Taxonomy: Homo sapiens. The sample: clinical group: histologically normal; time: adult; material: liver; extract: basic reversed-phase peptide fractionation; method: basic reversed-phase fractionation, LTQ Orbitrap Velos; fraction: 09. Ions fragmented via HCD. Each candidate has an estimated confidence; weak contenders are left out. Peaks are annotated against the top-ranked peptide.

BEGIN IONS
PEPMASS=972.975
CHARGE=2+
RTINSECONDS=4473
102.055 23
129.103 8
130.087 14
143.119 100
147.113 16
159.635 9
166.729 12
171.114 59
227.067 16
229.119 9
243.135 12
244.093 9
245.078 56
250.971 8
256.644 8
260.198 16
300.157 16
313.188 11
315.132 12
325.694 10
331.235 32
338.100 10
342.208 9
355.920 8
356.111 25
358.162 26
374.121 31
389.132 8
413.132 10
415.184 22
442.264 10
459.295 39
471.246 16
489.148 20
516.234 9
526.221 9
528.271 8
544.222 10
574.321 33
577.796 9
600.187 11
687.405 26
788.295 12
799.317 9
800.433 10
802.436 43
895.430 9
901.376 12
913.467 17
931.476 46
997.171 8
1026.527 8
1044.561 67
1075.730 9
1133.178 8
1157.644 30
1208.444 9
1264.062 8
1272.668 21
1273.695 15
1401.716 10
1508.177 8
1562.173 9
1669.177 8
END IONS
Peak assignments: 147.11 [y(1) +K] | 260.20 [y(2) +L] | 331.24 [y(3) +A] | 459.30 [y(4) +Q] | 574.32 [y(5) +D] | 687.41 [y(6) +L] | 802.44 [y(7) +D] | 931.48 [y(8) +E] | 1044.56 [y(9) +L] | 1157.64 [y(10) +L] | 1272.67 [y(11) +D] | 1401.72 [y(12) +E] | 171.11 [b(2) +GL] | 300.16 [b(3) +E] | 415.18 [b(4) +D] | 544.22 [b(5) +E] | 788.30 [b(7) +ED] | 901.38 [b(8) +L] | 129.10 [y(1)-H2O] | 130.09 [y(1)-NH3] | 442.26 [y(4)-NH3] | 913.47 [y(8)-H2O] | 526.22 [b(5)-H2O] | 143.12 [a(2)] | 516.23 [a(5)] | 227.07 [int ED-H2O] | 229.12 [int DL] | 243.14 [int LE] | 244.09 [int DQ] | 245.08 [int ED] | 313.19 [int QAL] | 315.13 [int DQA] | 356.11 [int EDE-H2O] | 358.16 [int LED] | 374.12 [int EDE] | 471.25 [int EDLL] | 489.15 [int DEED] | 102.06 [immonium E]
Best match: GLEDEEDLLEDLDQALK
Confidence: 99%
Modifications: none; Molecular formula: C82H133N19O35; Calculated mass: 1943.9211 Da; Intensity explained: 80%; Source protein: Cystathionine gamma-lyase (CTH, P32929); Taxon: Homo sapiens; Precursor neutral mass: 1943.935 Da; Order not fixed by the main ion series: G1-L2